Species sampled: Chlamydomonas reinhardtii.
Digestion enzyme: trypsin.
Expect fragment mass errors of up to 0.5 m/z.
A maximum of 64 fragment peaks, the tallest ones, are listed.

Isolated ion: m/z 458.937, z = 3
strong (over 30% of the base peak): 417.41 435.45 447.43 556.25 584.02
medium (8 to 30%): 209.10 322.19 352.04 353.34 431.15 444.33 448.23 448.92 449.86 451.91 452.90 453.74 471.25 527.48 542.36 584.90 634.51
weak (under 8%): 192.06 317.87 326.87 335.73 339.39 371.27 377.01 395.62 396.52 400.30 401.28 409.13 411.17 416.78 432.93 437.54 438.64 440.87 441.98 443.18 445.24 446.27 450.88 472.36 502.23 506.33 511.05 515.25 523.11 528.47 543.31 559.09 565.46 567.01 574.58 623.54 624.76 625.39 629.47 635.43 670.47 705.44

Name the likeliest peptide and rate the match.
#1 AHLIAQAQAARPK	high, 99%

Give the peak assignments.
{"209.10": "b(2)", "322.19": "b(3)", "335.73": "y(6)²⁺", "352.04": "y(10)³⁺", "353.34": "b(7)²⁺", "371.27": "y(7)²⁺", "400.30": "y(3)", "417.41": "b(8)²⁺", "435.45": "y(8)²⁺", "471.25": "y(4) or y(9)²⁺", "506.33": "b(5)", "527.48": "y(10)²⁺", "542.36": "y(5)", "543.31": "y(5) 13C", "584.02": "y(11)²⁺", "634.51": "b(6)", "635.43": "b(6) 13C", "670.47": "y(6)", "705.44": "b(7)"}

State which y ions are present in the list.
y3, y5, y6, y7, y8, y10 and y11.

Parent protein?
3'-5' exonuclease domain-containing protein (CHLRE_02g083900v5, A0A2K3E0R8), residues 700 to 712.

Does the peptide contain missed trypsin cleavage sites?
No, none.

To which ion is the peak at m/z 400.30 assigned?
Ion: y(3). m/z: 400.30. Corresponds to the last 3 residues (RPK), charge 1+.